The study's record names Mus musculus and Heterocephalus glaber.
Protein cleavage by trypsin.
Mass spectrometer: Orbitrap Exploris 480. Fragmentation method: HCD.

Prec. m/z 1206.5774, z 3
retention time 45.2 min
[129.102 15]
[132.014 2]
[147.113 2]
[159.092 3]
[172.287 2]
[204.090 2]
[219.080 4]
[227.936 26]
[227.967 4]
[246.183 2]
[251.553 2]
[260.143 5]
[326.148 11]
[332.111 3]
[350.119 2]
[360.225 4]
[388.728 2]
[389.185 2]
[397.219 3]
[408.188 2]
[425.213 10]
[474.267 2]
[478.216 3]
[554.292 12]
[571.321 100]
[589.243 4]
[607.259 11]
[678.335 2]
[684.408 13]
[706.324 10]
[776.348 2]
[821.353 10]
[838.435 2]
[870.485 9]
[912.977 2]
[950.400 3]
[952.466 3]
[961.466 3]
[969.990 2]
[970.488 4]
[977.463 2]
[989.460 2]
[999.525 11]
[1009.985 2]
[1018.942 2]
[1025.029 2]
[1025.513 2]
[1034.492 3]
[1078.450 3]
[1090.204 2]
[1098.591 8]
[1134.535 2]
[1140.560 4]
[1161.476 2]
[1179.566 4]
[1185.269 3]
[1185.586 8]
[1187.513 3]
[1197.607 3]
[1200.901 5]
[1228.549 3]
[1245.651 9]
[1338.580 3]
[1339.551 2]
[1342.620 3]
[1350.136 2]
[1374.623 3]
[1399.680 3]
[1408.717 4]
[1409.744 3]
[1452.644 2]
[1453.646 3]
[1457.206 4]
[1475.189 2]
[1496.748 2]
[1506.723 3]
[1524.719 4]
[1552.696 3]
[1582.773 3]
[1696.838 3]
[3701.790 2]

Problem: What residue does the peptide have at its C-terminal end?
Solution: Residue: lysine (K).

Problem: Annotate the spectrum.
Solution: 129.102 y(1)-H2O; 147.113 y(1); 159.092 imm. W; 219.080 b(2); 246.183 y(2); 260.143 internal MK; 326.148 internal PNN; 332.111 b(3)-H2O; 350.119 b(3); 360.225 y(3); 389.185 internal MKE; 425.213 internal PNNV; 474.267 y(4); 478.216 b(4); 554.292 y(5)-NH3; 571.321 y(5); 589.243 b(5)-H2O; 607.259 b(5); 678.335 a(6); 684.408 y(6); 706.324 b(6); 776.348 b(13)^2+; 821.353 b(7); 870.485 y(7); 912.977 y(15)^2+; 950.400 b(8); 961.466 y(16)-NH3^2+; 969.990 y(16)^2+; 970.488 y(16)^2+ M+1; 999.525 y(8); 1025.029 y(17)-H2O^2+; 1025.513 y(17)-NH3^2+; 1078.450 b(9); 1090.204 y(27)^3+; 1098.591 y(9); 1140.560 y(19)^2+; 1200.901 precursor-NH3^3+; 1245.651 y(10); 1338.580 b(11); 1374.623 b(23)^2+; 1408.717 y(11); 1582.773 y(13); 1696.838 y(14)

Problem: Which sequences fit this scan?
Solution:
- MSMKEVDEQM[Oxidation]LNVQNKNSSYFVEWIPNNVK (0.99)